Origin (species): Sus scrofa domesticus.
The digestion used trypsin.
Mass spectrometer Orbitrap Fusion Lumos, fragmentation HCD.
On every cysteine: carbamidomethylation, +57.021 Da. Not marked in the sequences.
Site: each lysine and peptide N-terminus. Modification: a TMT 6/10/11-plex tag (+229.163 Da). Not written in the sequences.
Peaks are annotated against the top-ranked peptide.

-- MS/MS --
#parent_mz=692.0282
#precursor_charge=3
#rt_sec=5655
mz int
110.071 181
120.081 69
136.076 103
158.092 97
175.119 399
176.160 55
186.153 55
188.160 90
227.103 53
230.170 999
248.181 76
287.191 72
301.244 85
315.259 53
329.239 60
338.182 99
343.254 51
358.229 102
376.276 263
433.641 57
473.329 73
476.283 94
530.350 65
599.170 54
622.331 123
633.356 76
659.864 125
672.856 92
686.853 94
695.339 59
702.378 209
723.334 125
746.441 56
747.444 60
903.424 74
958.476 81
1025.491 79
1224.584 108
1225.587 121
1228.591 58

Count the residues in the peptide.
Number of residues: 13.

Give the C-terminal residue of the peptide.
Arginine, written R.

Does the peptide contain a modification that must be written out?
Nope.

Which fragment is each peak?
175.119 = y1 +R; 476.283 = y4 +STL; 702.378 = y6 +PE; 287.191 = b1 +G; 723.334 = b4 +FCE; 622.331 = b6++ +YK; 686.853 = b7++ +E; 158.092 = y1-NH3; 695.339 = a4; 120.081 = F immonium; 136.076 = Y immonium; 230.170 = tag ion

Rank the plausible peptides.
GFCEYKEPESTLR (prob. 0.99)

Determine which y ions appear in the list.
y1, y4 and y6.